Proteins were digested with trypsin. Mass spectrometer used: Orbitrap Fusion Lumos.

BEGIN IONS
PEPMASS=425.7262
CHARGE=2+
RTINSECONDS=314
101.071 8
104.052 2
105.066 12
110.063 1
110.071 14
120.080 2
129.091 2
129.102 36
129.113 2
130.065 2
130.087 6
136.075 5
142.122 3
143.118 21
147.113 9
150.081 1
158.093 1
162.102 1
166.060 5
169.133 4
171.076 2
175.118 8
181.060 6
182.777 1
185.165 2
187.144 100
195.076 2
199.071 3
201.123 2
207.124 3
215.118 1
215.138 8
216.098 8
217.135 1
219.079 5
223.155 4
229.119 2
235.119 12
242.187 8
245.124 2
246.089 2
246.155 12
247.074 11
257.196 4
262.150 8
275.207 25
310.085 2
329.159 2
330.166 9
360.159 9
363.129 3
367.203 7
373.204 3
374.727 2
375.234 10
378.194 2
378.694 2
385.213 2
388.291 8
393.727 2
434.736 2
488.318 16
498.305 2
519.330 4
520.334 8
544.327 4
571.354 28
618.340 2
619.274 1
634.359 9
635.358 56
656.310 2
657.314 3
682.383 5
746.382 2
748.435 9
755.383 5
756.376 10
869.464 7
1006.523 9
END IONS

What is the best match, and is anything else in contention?
SQM(ox)LLSR (secure, 99%)

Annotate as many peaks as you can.
| m/z | ion |
|---|---|
| 101.071 | Q immonium |
| 104.052 | M immonium |
| 129.113 | R immonium |
| 158.093 | y1-NH3 |
| 175.118 | y1 |
| 199.071 | b2-NH3 |
| 216.098 | b2 |
| 245.124 | y2-NH3 |
| 262.150 | y2 |
| 363.129 | b3 |
| 373.204 | y6-H2O(2+) |
| 375.234 | y3 |
| 393.727 | p-CH4SO(2+) |
| 488.318 | y4 |
| 571.354 | y5-CH4SO |
| 635.358 | y5 |
| 746.382 | y6-NH3 |
Looks chimeric with: TLDMIKK (2+, m/z 424.75): y1 147.113, b2 215.138, y2 275.207, b3 330.166, y3 388.291, y4 519.330, y5 634.359